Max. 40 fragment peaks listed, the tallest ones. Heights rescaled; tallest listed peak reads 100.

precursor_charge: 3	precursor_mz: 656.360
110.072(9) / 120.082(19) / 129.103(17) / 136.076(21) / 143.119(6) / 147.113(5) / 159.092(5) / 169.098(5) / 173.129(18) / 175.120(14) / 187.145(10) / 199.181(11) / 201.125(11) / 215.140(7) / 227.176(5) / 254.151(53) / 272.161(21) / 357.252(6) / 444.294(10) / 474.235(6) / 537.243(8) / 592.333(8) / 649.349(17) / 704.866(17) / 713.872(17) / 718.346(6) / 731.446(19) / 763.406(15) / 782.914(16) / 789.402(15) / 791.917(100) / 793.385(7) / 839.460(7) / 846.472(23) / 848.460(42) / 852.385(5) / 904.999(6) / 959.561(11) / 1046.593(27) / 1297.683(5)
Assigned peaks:
175.120	y1 +R
444.294	y4 +GVL
731.446	y7 +SSL
846.472	y8 +D
959.561	y9 +I
1046.593	y10 +S
592.333	y11 2+ +H
1297.683	y13 +GG
649.349	y13 2+
713.872	y14 2+ +E
763.406	y15 2+ +V
791.917	y16 2+ +G
848.460	y17 2+ +I
904.999	y18 2+ +L
272.161	b3 +ASL
704.866	y14-H2O 2+
782.914	y16-H2O 2+
839.460	y17-H2O 2+
254.151	b3-H2O
173.129	int. SL-CO
199.181	int. LI-CO
201.125	int. SL
227.176	int. LI
110.072	immonium H
Possible identities:
1) ASLIGVEGGHSIDSSLGVLR (confidence 99%)
Mods: none
Formula: C84H143N25O29
Share of listed intensity explained: 77%
Bonds covered: 13 of 19
Protein match: Dipeptidase 1 (DPEP1, P16444)
Position in protein: 135-154
Taxon: Homo sapiens

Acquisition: Organism of origin: Homo sapiens. The data were collected using HCD fragmentation.